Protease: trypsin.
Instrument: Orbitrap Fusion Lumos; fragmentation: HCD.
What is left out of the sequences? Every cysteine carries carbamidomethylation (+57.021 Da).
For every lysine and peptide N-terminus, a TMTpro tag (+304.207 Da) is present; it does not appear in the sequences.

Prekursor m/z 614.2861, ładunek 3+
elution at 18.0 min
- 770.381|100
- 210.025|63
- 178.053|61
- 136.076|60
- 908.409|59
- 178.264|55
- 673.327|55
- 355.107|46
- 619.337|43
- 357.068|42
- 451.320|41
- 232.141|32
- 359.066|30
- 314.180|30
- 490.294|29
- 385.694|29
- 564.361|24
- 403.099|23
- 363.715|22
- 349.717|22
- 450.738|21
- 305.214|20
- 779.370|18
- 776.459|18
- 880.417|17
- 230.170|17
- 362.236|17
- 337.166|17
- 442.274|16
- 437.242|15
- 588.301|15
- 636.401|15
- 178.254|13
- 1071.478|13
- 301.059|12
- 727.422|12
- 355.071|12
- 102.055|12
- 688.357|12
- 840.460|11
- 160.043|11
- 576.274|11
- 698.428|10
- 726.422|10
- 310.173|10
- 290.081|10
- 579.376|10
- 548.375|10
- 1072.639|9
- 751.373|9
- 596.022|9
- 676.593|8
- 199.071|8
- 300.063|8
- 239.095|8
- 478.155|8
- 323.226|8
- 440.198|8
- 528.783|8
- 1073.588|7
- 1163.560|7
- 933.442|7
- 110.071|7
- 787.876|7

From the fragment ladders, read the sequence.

The 3+ precursor at m/z 614.2861 corresponds to a neutral mass of 1839.836 Da.

y fragments, read from the C-terminus, starting with one water and one proton (19.018):
y2 232.141: +213.123 = a gap consistent with G + R, or N + V
y? 576.274: +344.133 = a gap (residues unknown)
y? 673.327: +97.053 = P
y? 770.381: +97.054 = P
y? 933.442: +163.061 = Y
What remains between the final y ion and the whole peptide (MH+)? 907.40 = a gap (residues unknown)

Stepping through the b ions from the N-terminus, beginning from a proton (1.007):
b1 362.236: +361.229 = G with the terminal +304.21
b2 490.294: +128.058 = Q
b3 619.337: +129.043 = E
b4 779.370: +160.033 = C(+57.02)
b5 908.409: +129.039 = E
b6 1071.478: +163.069 = Y

Reading, N- to C-terminus: GQECEYPP<gap 344.133><gap 213.123> (unresolved stretches are given as masses).

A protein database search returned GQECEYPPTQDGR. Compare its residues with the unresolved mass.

344.133 Da is TQD, whose residues add up to 344.133.
213.123 Da is GR, whose residues add up to 213.123.
Its calculated mass is 1839.838 Da, and the precursor gives 1839.836.

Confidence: very high, 99%
Peak annotations:
| m/z | ion |
|---|---|
| 102.055 | immonium E |
| 136.076 | immonium Y |
| 232.141 | y2 |
| 305.214 | tag ion |
| 337.166 | y6(2+) |
| 362.236 | b1 |
| 385.694 | y7(2+) |
| 490.294 | b2 |
| 576.274 | y5 |
| 619.337 | b3 |
| 673.327 | y6 |
| 751.373 | a4 |
| 770.381 | y7 |
| 779.370 | b4 |
| 880.417 | a5 |
| 908.409 | b5 |
| 933.442 | y8 |
| 1071.478 | b6 |